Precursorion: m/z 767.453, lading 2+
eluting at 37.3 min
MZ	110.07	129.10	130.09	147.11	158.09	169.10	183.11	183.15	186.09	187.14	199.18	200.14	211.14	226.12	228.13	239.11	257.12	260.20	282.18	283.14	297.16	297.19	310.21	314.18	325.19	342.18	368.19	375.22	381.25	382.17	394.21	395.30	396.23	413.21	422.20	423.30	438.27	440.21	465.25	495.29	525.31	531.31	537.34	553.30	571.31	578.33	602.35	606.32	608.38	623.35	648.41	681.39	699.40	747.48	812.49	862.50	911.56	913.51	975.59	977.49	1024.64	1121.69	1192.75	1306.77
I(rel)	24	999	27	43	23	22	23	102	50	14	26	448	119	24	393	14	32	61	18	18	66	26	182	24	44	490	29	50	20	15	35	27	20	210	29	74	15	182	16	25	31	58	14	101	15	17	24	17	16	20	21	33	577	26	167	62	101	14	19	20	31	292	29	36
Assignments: y1 +K 147.11, y2 +I 260.20, y3 +D 375.22, y5 +GV 531.31, y6 +A 602.35, y7 +P 699.40, y8 +L 812.49, y9 +V 911.56, y10 +I 1024.64, y11 +P 1121.69, y13 +NA 1306.77, b2 +[Carbamidomethyl]-VA 228.13, b3 +N 342.18, b4 +A 413.21, b6 +PI 623.35, y1-NH3 130.09, y7-H2O 681.39, b6-NH3 606.32, a1 129.10, a2 200.14, a3 314.18, int(AN-CO) 158.09, int(AP) 169.10, int(PI-CO) 183.15, int(AN) 186.09, int(PI) 211.14, int(PAG) 226.12, int(ANA) 257.12, int(API) 282.18, int(NAP) 283.14, int(PIV) 310.21, int(PAGV) 325.19, int(APIV) 381.25, int(PIVL) 423.30, int(PAGVD) 440.21, int(PAGVDI) 553.30
Best hit: [Carbamidomethyl]-VANAPIVLPAGVDIK 75% or something else 25%
Precursor neutral mass: 1532.891 Da

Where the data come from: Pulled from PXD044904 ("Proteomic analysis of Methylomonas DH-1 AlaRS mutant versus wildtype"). Species sampled: Methylomonas sp. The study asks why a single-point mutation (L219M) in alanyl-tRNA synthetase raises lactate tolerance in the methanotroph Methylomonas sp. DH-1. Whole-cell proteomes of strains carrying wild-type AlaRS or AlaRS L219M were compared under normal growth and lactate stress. Sample details: strain: DH-1; material: cells; medium: nitrate mineral salts medium with 20% methane. The sample was digested using trypsin. Acquired on Q Exactive Plus with HCD.